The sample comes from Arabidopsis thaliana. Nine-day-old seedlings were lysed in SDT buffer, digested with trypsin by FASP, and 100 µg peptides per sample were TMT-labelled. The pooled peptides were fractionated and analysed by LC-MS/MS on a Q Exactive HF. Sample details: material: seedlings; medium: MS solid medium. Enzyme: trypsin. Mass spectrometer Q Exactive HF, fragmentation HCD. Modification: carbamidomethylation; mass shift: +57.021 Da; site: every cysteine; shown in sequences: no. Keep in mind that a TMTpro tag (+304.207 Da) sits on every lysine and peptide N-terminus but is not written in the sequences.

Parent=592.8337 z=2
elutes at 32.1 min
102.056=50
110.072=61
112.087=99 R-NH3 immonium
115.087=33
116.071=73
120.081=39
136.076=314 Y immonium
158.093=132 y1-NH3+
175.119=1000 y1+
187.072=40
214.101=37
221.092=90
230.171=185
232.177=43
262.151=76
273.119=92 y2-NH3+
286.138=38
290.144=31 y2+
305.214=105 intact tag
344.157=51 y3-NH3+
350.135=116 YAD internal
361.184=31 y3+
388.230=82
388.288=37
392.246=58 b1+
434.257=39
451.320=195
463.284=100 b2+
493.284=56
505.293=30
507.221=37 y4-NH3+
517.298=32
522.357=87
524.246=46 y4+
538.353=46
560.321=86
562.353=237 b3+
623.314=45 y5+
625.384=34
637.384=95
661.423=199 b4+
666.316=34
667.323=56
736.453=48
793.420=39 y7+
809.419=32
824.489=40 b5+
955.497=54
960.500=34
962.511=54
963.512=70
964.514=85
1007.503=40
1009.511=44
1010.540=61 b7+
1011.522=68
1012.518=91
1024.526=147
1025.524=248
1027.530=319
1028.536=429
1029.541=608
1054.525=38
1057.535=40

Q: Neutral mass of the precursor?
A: The neutral mass is 1183.653 Da, from (m/z − 1.00728) × 2.

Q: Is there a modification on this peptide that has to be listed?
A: None to report.

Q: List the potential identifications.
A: SAVVYADR [0.99]

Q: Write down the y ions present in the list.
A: y1, y2, y3, y4, y5 and y7.

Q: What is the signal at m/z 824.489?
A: The peak at m/z 824.489 comes from b5+, that is, the first 5 residues (SAVVY), charge 1+.

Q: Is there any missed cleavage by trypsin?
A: There are none.